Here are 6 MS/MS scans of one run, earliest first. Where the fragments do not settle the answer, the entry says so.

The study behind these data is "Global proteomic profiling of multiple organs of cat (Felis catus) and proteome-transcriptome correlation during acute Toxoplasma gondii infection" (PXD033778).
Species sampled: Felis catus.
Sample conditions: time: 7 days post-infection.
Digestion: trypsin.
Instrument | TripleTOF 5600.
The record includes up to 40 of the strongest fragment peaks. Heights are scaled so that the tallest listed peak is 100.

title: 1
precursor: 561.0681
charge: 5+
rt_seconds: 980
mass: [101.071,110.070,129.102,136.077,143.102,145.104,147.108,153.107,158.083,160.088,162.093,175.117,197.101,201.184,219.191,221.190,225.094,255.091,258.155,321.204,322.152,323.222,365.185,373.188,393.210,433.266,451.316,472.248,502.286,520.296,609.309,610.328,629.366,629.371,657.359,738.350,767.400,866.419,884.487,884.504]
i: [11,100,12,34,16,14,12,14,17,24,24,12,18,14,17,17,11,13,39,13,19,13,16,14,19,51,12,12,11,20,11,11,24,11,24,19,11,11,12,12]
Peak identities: 175.117 -> y1, 322.152 -> y2, 433.266 -> b1, 520.296 -> b2, 657.359 -> b3, 393.210 -> b5 2+, 884.487 -> b6, 258.155 -> y2-CH4SO, 472.248 -> y4-CH4SO, 502.286 -> b2-H2O, 767.400 -> b5-H2O, 629.366 -> a3, 197.101 -> int. SH-CO, 225.094 -> int. SH, 101.071 -> imm Q, 110.070 -> imm H, 136.077 -> imm Y
Peptide call: (itraq8)-QSHAGVVQYSHNQMQEHVDM(ox)R (strong, 90%)
Share of listed intensity explained: 56%

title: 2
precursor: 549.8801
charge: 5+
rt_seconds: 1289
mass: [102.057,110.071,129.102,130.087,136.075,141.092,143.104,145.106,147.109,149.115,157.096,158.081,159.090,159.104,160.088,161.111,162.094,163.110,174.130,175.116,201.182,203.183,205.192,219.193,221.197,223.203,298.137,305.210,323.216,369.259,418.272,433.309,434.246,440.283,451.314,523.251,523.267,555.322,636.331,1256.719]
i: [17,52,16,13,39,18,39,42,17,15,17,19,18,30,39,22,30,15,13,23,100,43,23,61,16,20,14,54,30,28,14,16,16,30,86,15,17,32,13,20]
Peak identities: 451.314 -> y1, 369.259 -> b1 2+, 555.322 -> b4 2+, 1256.719 -> b5, 433.309 -> y1-H2O, 102.057 -> imm E, 305.210 -> cleaved tag
Peptide call: (itraq8)-K(itraq8)QEDFMTTM(ox)DANEEK(itraq8) (weak, 45%); (itraq8)-K(itraq8)QEDFM(ox)TTMDANEEK(itraq8) (weak, 40%)
Localization is not certain.

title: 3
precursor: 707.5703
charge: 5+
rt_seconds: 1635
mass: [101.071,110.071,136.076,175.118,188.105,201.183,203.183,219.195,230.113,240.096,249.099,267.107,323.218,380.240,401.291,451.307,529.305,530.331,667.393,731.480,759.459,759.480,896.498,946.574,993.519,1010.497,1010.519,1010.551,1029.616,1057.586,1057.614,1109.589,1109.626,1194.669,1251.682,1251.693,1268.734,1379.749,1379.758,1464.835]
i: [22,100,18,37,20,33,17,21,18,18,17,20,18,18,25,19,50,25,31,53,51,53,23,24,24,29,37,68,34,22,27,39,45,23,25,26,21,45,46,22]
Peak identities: 175.118 -> y1, 401.291 -> y3, 530.331 -> y4, 667.393 -> y5, 896.498 -> y7, 1010.551 -> y8, 1109.589 -> y9, 759.480 -> b5, 380.240 -> b5 2+, 1057.614 -> b8, 529.305 -> b8 2+, 1194.669 -> b9, 1251.682 -> b10, 1379.749 -> b11, 993.519 -> y8-NH3, 731.480 -> a5, 1029.616 -> a8, 230.113 -> int. TQ, 249.099 -> int. HE-H2O, 267.107 -> int. HE, 101.071 -> imm Q, 110.071 -> imm H
Peptide call: (itraq8)-RGAGIP(ox)GQHGQITQQEMDTVVNTQHEILR (strong, 90%)
Share of listed intensity explained: 61%

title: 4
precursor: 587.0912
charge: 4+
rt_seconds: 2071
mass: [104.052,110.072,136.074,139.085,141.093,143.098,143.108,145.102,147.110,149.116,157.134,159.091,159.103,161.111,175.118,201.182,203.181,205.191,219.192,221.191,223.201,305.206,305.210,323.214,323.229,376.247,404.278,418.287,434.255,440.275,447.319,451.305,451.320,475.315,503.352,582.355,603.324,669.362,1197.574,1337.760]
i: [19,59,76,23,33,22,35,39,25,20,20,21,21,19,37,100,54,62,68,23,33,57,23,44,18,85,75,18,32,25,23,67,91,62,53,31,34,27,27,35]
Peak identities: 451.320 -> y1, 582.355 -> y2, 434.255 -> b1, 1337.760 -> b6, 104.052 -> imm M
Peptide call: (itraq8)-EK(itraq8)LENDIAEIMK(itraq8) (strong, 90%)
Share of listed intensity explained: 13%

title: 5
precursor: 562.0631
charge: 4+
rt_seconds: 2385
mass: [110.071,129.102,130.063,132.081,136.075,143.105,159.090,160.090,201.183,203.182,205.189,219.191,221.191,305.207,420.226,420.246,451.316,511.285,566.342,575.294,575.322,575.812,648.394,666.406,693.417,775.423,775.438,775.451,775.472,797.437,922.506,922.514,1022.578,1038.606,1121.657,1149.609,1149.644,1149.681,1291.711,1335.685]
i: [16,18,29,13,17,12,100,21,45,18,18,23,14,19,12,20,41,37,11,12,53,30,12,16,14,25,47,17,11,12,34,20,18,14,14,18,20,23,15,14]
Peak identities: 451.316 -> y1, 666.406 -> y3, 797.437 -> y4, 775.438 -> b4, 922.506 -> b5, 511.285 -> b6 2+, 1149.644 -> b7, 575.322 -> b7 2+, 1335.685 -> b8, 648.394 -> y3-H2O, 159.090 -> imm W
Peptide call: (itraq8)-RAQDFVQWLMNTK(itraq8) (very strong, 99%)
Share of listed intensity explained: 42%

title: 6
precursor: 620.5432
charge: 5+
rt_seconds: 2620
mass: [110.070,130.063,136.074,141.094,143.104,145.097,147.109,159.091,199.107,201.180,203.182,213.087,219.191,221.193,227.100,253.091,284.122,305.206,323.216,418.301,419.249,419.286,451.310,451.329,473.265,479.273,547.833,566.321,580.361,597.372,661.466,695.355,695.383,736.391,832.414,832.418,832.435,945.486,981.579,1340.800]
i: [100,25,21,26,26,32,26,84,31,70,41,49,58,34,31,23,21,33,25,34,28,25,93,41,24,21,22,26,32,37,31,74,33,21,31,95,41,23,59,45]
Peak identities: 451.310 -> y1, 580.361 -> y2, 419.249 -> b1, 566.321 -> b2, 695.355 -> b3, 832.418 -> b4, 945.486 -> b5, 473.265 -> b5 2+, 832.435 -> b12-NH3 2+, 284.122 -> int. PDA, 110.070 -> imm H
Peptide call: (itraq8)-NFEHLIPDAPELIHDFLVNEK(itraq8) (strong, 90%)
Share of listed intensity explained: 35%